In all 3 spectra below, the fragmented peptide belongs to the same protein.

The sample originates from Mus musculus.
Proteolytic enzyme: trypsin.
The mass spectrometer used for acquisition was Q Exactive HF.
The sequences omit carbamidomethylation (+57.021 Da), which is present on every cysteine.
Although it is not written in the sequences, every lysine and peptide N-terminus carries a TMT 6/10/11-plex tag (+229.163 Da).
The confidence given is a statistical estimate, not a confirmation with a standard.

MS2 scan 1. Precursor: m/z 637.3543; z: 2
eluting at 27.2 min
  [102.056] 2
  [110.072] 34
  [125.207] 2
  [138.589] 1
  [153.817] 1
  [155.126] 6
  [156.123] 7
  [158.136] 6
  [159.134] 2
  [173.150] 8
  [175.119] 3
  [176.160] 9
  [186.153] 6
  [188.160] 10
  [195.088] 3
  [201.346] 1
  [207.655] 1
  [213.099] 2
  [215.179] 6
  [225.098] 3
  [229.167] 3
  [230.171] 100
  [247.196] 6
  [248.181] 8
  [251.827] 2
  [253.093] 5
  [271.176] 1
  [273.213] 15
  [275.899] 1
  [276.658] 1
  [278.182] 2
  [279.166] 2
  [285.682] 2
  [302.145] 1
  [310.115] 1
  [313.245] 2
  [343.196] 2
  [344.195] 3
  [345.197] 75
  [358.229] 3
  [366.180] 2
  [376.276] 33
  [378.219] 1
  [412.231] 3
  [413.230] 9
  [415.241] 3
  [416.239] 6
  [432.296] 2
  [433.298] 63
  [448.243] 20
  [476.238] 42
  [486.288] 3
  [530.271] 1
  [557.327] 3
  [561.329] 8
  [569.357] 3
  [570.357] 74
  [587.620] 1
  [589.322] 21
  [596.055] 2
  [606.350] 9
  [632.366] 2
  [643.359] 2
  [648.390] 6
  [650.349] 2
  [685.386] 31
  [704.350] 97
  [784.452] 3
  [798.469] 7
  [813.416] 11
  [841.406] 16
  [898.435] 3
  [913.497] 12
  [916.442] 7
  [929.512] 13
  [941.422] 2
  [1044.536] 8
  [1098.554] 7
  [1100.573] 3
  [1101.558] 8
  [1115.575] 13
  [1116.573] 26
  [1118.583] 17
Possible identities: {"DMLDHGK": "high, 99%"}
Assignments: 376.276 -> y1, 433.298 -> y2, 570.357 -> y3, 685.386 -> y4, 343.196 -> y4(2+), 798.469 -> y5, 929.512 -> y6, 345.197 -> b1, 476.238 -> b2, 589.322 -> b3, 704.350 -> b4, 841.406 -> b5, 898.435 -> b6, 448.243 -> a2, 561.329 -> a3, 813.416 -> a5, 195.088 -> internal HG, 225.098 -> internal DH-CO, 253.093 -> internal DH, 310.115 -> internal DHG, 366.180 -> internal LDH, 110.072 -> Imm-H, 230.171 -> intact tag

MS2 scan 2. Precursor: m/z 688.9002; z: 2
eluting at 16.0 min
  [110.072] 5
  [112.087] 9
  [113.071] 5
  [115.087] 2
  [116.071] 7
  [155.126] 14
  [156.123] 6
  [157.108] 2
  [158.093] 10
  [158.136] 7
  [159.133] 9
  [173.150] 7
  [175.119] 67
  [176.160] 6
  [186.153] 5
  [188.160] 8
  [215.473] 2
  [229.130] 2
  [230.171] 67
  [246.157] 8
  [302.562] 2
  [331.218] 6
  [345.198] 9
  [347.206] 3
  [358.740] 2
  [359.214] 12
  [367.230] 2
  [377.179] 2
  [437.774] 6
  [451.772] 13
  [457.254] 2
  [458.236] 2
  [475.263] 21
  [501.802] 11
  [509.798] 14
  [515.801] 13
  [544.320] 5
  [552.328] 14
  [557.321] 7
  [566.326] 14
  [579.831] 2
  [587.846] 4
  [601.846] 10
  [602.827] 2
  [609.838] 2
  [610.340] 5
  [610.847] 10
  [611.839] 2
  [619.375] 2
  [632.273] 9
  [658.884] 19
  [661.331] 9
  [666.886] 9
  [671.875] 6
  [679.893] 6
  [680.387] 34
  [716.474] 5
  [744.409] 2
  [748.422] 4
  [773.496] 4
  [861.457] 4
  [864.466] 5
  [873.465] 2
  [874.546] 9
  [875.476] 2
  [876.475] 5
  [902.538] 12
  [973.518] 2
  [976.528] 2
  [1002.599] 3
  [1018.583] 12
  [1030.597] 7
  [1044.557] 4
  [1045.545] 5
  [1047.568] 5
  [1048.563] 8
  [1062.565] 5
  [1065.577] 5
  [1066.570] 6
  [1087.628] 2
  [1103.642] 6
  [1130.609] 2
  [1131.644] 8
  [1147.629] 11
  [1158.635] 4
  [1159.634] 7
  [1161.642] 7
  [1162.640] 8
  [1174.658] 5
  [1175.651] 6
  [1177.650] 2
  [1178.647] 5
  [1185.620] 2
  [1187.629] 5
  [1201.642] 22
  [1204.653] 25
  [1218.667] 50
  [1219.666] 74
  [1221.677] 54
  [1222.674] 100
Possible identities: {"EKGEQTAR": "high, 99%"}
Assignments: 175.119 -> y1, 246.157 -> y2, 347.206 -> y3, 475.263 -> y4, 661.331 -> y6, 1018.583 -> y7, 509.798 -> y7(2+), 359.214 -> b1, 716.474 -> b2, 773.496 -> b3, 902.538 -> b4, 451.772 -> b4(2+), 1030.597 -> b5, 515.801 -> b5(2+), 1131.644 -> b6, 566.326 -> b6(2+), 601.846 -> b7(2+), 157.108 -> y1-H2O, 158.093 -> y1-NH3, 229.130 -> y2-NH3, 457.254 -> y4-H2O, 458.236 -> y4-NH3, 557.321 -> b6-H2O(2+), 331.218 -> a1, 874.546 -> a4, 1002.599 -> a5, 679.893 -> precursor-H2O(2+), 680.387 -> precursor-NH3(2+), 112.087 -> Imm-R-NH3, 230.171 -> intact tag

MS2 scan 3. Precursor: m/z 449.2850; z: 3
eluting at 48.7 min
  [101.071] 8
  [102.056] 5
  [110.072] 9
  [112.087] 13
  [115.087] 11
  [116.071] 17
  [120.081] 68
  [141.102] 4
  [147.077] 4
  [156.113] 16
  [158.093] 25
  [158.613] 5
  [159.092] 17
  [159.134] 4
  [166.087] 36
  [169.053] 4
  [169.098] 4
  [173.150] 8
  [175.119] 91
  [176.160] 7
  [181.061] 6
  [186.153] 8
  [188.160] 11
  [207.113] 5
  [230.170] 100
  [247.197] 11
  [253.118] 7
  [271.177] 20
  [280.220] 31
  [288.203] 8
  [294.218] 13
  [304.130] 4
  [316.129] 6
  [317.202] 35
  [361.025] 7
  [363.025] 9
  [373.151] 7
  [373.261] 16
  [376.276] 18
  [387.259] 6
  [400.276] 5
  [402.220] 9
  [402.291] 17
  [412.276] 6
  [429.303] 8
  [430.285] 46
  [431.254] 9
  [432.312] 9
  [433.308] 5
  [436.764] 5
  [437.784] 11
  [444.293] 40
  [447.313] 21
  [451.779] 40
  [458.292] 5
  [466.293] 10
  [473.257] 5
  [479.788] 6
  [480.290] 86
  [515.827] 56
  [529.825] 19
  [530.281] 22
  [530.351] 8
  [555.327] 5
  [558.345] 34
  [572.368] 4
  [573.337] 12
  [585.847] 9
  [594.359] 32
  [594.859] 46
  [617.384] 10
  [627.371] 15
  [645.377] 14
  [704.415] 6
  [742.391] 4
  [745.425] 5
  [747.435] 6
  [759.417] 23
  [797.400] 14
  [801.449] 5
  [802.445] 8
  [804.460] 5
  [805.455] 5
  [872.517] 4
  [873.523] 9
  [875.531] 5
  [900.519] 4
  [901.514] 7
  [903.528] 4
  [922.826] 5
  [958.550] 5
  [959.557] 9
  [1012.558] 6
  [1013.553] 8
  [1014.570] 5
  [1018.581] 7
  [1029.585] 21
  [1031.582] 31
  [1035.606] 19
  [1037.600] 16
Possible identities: {"KWEGVLR": "high, 99%"}
Assignments: 175.119 -> y1, 288.203 -> y2, 444.293 -> y4, 573.337 -> y5, 759.417 -> y6, 294.218 -> b1(2+), 387.259 -> b2(2+), 451.779 -> b3(2+), 480.290 -> b4(2+), 529.825 -> b5(2+), 158.093 -> y1-NH3, 271.177 -> y2-NH3, 555.327 -> y5-H2O, 742.391 -> y6-NH3, 373.151 -> internal WEG, 102.056 -> Imm-E, 112.087 -> Imm-R-NH3, 159.092 -> Imm-W, 230.170 -> intact tag

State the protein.
Kelch-like protein 40 (Klhl40, Q9D783).

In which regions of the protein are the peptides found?
DMLDHGK (25-31), EKGEQTAR (274-281), KWEGVLR (592-598).

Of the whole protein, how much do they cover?
Covered residues: 22/621 (4%).